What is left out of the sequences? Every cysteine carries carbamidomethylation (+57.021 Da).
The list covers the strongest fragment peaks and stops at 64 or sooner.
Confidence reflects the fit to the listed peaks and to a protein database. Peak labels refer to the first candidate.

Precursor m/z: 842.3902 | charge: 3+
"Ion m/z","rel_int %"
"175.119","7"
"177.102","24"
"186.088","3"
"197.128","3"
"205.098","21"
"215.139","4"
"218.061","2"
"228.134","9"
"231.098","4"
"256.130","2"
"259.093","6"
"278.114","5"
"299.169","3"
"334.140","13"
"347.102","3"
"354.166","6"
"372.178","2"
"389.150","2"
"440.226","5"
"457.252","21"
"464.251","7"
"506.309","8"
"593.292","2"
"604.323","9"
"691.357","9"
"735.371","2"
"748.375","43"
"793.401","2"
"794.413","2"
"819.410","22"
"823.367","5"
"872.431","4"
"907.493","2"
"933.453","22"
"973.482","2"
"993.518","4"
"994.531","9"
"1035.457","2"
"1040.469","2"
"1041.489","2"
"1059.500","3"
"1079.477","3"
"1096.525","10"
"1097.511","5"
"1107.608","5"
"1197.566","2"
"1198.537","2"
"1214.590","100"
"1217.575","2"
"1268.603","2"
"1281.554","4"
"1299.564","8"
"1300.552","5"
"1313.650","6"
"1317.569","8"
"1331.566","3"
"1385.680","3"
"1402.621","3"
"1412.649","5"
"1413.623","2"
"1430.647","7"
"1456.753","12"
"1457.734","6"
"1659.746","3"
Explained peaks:
  175.12 y1
  506.31 y4
  735.37 y6
  872.43 y7
  973.48 y8
  1214.59 y11
  1313.65 y12
  1659.75 y15
  1096.53 y21^2+
  205.10 b2
  334.14 b3
  1197.57 y11-NH3
  177.10 a2
  347.10 int. GCE
  389.15 int. CEV
Proposed peptide: GFEIGSGFAGCEVPGSTHNDAFIR (90%)
Mods: only the fixed ones
Elemental formula: C110H161N31O36S
Calculated monoisotopic mass: 2524.1441 Da
Intensity explained: 40%
Bonds covered: 10 of 23
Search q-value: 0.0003
Organism: Verticillium dahliae
Order taken from the database: G1-F2, I4-A9, G10-E12, P14-S16, N19-D20, A21-I23

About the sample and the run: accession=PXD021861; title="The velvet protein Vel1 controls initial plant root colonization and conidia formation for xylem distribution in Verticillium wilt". Source species: Verticillium dahliae JR2. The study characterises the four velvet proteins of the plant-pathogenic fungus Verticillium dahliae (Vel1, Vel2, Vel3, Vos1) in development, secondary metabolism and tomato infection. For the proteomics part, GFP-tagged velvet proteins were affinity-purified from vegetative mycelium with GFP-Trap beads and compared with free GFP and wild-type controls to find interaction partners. Conditions of this sample: strain: JR2; material: mycelium; medium: potato dextrose medium; time: 72 h growth; extract: GFP-Trap affinity pull-down. Peptides were produced with trypsin as the protease. Instrument | Q Exactive HF. The software merged each recognised isotope cluster into one peak at charge 1.